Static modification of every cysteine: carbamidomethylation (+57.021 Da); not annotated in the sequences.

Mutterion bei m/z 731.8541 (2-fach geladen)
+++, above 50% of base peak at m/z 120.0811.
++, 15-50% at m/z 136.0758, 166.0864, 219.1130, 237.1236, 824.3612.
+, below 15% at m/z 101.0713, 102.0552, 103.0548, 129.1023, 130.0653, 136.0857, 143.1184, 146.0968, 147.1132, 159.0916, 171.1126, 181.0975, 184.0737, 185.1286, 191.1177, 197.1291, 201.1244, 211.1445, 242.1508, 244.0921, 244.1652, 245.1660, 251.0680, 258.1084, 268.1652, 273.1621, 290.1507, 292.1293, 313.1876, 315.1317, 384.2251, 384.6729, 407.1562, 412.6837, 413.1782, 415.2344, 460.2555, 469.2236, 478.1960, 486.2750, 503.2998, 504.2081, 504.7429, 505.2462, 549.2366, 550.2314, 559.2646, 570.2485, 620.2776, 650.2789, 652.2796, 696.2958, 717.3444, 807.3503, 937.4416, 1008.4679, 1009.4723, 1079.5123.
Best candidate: YQDAAFAGLAAFAF (high, 99%)
PTMs: none | Elemental formula: C71H95N15O19 | Calculated mass: 1461.6929 Da | Error: +0.5 ppm | Share of listed intensity explained: 66% | Bond coverage: 11 of 13 | From protein: Uncharacterized protein (D9Q98_005070, A0A9D4TNL1) | Location: 203-216 | Measured neutral mass: 1461.694 Da | Peptide ends: one end was not made by the enzyme
Ion assignments:
- 101.0713: immonium Q
- 120.0811: immonium F
- 136.0758: immonium Y
- 143.1184: internal GL-CO
- 166.0864: y1
- 171.1126: internal GL
- 185.1286: internal LA
- 219.1130: y2-H2O
- 237.1236: y2
- 242.1508: internal AGL
- 244.0921: internal QD
- 258.1084: internal DAA
- 290.1507: internal AAF
- 292.1293: b2
- 313.1876: internal AGLA
- 315.1317: internal QDA
- 407.1562: b3
- 478.1960: b4
- 549.2366: b5
- 696.2958: b6
- 824.3612: b8
- 937.4416: b9
- 1008.4679: b10
- 1009.4723: b10 M+1
- 1079.5123: b11

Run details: In terms of species, the sample is from Chlorella vulgaris. Peptides were generated by digestion with trypsin. Instrument used: Q Exactive. Fragmentation used: HCD.